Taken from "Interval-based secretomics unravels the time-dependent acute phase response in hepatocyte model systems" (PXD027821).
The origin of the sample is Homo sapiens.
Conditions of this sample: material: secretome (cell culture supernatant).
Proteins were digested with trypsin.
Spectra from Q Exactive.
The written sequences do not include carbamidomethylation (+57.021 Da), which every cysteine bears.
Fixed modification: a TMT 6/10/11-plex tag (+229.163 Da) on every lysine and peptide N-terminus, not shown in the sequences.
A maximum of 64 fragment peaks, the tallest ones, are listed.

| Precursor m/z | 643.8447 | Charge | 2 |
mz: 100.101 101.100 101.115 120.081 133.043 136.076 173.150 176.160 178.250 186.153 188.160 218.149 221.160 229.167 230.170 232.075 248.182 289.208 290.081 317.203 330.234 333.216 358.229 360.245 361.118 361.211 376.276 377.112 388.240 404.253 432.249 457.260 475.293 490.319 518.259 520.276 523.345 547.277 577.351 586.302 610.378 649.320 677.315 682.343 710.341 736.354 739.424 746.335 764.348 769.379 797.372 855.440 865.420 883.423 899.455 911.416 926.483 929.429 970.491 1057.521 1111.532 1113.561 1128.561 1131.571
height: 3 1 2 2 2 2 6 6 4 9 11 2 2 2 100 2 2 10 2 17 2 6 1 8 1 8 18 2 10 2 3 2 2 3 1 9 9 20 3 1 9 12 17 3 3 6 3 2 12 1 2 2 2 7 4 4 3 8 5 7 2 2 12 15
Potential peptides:
* MADYSNK | 99%
Modifications: only the fixed ones | Elemental formula: C50[13C]8H93N11[15N]2O17S | Monoisotopic mass: 1285.6742 Da | Mass error: +0.5 ppm | Cleavages seen: 6 of 6 | Source protein: Pyruvate dehydrogenase phosphatase regulatory subunit, mitochondrial (PDPR, Q8NCN5) | Taxon: Homo sapiens | Observed mass: 1285.675 Da | Stretches of unproven order: none
Fragment matches:
Imm-Y 136.076
tag ion 230.170
a1 333.216
b1 361.211
y1 376.276
a2 404.253
b2 432.249
y2 490.319
b3 547.277
y3 577.351
a4 682.343
b4 710.341
a5 769.379
b5 797.372
y5 855.440
a6 883.423
b6 911.416
y6 926.483